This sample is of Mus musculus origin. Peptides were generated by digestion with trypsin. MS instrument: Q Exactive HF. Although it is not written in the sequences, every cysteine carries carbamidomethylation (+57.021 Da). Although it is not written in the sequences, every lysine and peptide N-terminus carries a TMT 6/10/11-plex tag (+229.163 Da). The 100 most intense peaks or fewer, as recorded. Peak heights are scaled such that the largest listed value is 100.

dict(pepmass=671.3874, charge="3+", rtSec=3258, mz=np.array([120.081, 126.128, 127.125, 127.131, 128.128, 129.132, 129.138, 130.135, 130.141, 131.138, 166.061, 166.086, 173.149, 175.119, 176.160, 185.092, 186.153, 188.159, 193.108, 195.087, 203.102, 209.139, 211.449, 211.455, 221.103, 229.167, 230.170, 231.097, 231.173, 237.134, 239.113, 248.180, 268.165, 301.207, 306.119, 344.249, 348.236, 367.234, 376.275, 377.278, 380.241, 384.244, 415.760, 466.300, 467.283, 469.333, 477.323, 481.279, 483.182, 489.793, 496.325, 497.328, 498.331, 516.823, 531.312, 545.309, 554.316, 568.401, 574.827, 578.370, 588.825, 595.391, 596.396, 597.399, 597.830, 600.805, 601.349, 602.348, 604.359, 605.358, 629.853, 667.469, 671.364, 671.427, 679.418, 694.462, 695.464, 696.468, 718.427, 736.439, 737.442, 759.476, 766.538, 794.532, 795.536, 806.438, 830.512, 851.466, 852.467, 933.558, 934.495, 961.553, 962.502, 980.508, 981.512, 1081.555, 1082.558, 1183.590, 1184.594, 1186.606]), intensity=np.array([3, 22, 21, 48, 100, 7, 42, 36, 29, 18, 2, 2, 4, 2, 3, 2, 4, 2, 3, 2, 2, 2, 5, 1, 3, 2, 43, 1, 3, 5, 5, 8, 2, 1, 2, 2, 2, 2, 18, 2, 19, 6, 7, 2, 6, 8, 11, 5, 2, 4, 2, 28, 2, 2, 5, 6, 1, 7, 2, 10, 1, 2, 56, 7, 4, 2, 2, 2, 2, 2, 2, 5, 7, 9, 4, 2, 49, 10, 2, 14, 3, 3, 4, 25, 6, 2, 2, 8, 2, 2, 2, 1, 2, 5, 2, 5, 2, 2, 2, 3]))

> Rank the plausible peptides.
PGLVVVHTEDGTTTK [0.99]

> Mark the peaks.
reporter ion 126.128, reporter ion 127.125, reporter ion 127.131, reporter ion 128.128, reporter ion 129.132, reporter ion 129.138, reporter ion 130.135, reporter ion 130.141, reporter ion 131.138, int TT-H2O 185.092, int TT 203.102, int VH-CO 209.139, int HT-H2O 221.103, tag ion 230.170, int TE 231.097, tag ion isotope 231.173, int VH 237.134, int HT 239.113, y(1) 376.275, y(1) isotope 377.278, b(2) 384.244, b(7)++ 466.300, a(3) 469.333, y(2) 477.323, int HTED 483.182, b(3) 497.328, b(3) isotope 498.331, b(8)++ 516.823, a(4) 568.401, y(3) 578.370, b(4) 596.396, b(4) isotope 597.399, y(9)-H2O++ 600.805, b(10)-H2O++ 629.853, a(5) 667.469, y(4) 679.418, b(5) 695.464, b(5) isotope 696.468, y(5)-H2O 718.427, y(5) 736.439, y(5) isotope 737.442, a(6) 766.538, b(6) 794.532, b(6) isotope 795.536, y(13)-NH3++ 806.438, y(6) 851.466, y(6) isotope 852.467, y(7)-H2O 962.502, y(7) 980.508, y(7) isotope 981.512, y(8) 1081.555, y(8) isotope 1082.558

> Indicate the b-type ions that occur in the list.
b2, b3, b4, b5, b6, b7 and b8.